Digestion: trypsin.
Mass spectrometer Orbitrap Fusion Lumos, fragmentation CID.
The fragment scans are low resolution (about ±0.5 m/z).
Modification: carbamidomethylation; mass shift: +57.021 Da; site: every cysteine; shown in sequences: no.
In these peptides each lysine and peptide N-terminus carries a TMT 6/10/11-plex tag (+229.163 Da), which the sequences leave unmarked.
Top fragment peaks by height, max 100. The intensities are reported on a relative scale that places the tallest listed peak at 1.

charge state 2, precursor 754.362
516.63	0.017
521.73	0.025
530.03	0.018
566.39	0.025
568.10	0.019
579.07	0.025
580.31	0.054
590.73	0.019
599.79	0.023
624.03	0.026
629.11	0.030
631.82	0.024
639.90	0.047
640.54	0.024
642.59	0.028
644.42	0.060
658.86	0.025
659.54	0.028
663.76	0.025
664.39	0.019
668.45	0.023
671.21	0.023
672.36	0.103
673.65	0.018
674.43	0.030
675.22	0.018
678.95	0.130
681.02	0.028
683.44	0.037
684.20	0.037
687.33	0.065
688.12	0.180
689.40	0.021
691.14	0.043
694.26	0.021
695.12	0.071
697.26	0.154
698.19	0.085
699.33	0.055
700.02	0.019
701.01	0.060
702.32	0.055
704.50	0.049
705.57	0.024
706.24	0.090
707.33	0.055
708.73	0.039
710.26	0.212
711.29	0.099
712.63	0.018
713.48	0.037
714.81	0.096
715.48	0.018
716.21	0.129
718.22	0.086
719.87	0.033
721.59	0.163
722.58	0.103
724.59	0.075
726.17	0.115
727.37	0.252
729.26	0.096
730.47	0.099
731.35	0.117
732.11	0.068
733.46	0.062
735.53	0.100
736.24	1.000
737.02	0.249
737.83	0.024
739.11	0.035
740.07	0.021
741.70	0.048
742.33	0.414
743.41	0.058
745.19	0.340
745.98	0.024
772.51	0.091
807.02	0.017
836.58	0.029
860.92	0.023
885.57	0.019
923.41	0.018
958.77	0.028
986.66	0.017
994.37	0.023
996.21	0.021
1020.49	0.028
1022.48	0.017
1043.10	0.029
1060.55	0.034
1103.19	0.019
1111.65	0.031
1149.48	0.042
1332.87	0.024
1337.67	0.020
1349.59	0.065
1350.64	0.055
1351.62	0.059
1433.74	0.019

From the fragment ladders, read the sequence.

Precursor at m/z 754.362 and 2+, hence neutral mass 1506.709 Da.

Take water plus a proton (19.018) as the start and read the y series from the C-terminus:
y(n) 672.36: +653.34 = unidentified residues
y(n) 1020.49: +348.13 = unidentified residues
y(n) 1149.48: +128.99 = E
Remaining mass between the last y ion and MH+: 358.24 = E with the terminal +229.16

b ladder, read from the N-terminal end, beginning with a proton (1.007):
b(n) 836.58: +835.57 = unidentified residues
b(n) 923.41: +86.83 = S
b(n) 1060.55: +137.14 = H
From the last b ion to the whole peptide (MH+, less water): 429.16 = unidentified residues

Together the steps give EE{348.13}SH{429.16}, with each open stretch written as its mass.

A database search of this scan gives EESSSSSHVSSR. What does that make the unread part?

Gap 348.13 -> SSSS (348.128)
Gap 429.16 -> VSSR (429.234)
The whole peptide comes to 1506.711 Da, against 1506.709 measured.

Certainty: 98%
Assignments: {"b4-H2O": 644.42, "y6": 672.36, "b5-H2O": 731.35, "y7-NH3": 742.33, "y7-NH3 M+1": 743.41, "precursor-H2O^2": 745.19, "b6": 836.58, "b7": 923.41, "y10": 1020.49, "b8": 1060.55, "y11": 1149.48}